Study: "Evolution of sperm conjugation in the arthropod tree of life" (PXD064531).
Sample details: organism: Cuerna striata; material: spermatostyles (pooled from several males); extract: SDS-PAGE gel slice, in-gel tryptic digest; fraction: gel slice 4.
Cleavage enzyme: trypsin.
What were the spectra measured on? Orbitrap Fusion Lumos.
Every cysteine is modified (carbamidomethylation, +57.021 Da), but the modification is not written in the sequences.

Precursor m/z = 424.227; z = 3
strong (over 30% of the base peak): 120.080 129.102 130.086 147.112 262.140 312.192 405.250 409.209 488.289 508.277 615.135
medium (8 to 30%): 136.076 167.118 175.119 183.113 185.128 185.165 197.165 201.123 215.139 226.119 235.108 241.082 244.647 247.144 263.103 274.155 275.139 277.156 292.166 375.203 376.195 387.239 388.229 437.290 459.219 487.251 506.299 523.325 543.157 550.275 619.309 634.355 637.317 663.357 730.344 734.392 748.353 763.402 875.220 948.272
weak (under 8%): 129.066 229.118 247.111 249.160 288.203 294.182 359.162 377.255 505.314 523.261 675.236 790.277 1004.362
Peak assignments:
y3	409.209
y2	262.140
y1-H2O	129.102
y1	147.112
Imm-F	120.080
b4-H2O	488.289
y4	508.277
b3	405.250
y1-NH3	130.086
y5	637.317
y6-NH3	748.353
b4	506.299
b3-H2O	387.239
y5-H2O	619.309
b2	292.166
int(EV-CO)	201.123
Imm-Y	136.076
int(VF)	247.144
int(FD)	263.103
b5	634.355
int(LT)	215.139
b6	763.402
b4-H2O²⁺	244.647
b2-NH3	275.139
b2-H2O	274.155
int(FD-CO)	235.108
int(YL)	277.156
a3	377.255
int(YL-CO)	249.160
int(EV)	229.118
Proposed sequence: KYLTQEVFDK (confidence 99%)
Modifications: none
Intensity explained: 68%
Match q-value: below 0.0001
Protein match: arginine kinase (g.35283, A0A1B6EIN3)
Residues: 94-103
Measured neutral mass: 1269.659 Da